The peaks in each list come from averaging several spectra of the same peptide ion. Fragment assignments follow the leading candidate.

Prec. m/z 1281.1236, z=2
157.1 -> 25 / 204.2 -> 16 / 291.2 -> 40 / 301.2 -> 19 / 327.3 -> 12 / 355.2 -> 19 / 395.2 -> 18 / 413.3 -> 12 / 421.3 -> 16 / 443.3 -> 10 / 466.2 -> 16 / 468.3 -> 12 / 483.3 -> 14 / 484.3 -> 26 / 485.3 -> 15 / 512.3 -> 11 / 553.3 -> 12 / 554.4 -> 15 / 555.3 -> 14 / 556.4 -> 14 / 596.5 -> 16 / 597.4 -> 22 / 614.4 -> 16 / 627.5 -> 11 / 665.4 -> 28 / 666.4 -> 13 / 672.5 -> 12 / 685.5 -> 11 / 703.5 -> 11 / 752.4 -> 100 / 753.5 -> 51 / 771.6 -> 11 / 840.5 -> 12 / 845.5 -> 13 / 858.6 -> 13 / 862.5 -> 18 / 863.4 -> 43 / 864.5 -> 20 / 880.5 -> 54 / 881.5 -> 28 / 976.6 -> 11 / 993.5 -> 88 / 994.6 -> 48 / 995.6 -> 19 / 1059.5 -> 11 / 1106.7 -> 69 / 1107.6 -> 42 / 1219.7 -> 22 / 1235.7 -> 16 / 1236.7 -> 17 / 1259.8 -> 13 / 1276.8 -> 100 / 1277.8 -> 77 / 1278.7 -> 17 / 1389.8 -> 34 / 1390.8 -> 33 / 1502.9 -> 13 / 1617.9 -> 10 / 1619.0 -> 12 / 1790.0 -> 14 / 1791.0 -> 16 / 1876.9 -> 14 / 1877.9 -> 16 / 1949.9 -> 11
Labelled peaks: 204.2 y2 +GK; 291.2 y3 +S; 665.4 y6 +NME; 752.4 y7 +S; 880.5 y8 +Q; 993.5 y9 +L; 1106.7 y10 +L; 1219.7 y11 +L; 1276.8 y12 +G; 1389.8 y13 +L; 1502.9 y14 +L; 1617.9 y15 +D; 1790.0 y17 +GD; 1876.9 y18 +S; 485.3 b5; 614.4 b6 +E; 685.5 b7 +A; 1059.5 b11; 862.5 y8-H2O; 863.4 y8-NH3; 976.6 y9-NH3; 1259.8 y12-NH3; 1236.7 y24-H2O(2+); 468.3 b5-NH3; 596.5 b6-H2O; 597.4 b6-NH3; 157.1 a2; 666.4 y6 M+1; 753.5 y7 M+1; 864.5 y8-NH3 M+1; 881.5 y8 M+1; 994.6 y9 M+1; 1107.6 y10 M+1; 1277.8 y12 M+1; 1390.8 y13 M+1; 1619.0 y15 M+1; 1791.0 y17 M+1; 1877.9 y18 M+1
Suggested sequence: AIENGEASGDDLLGLLLQSNMESGK (very high)
Mods: none | Chemical formula: C106H177N29O42S | Theoretical neutral mass: 2560.2327 Da | Residues the ladder does not order: A1-G5, G9-D10, N20-E22, G24-K25

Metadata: Source organism: Zea mays. Peptide fragmentation: HCD. Low-resolution MS/MS; allow 0.5 m/z on fragment masses.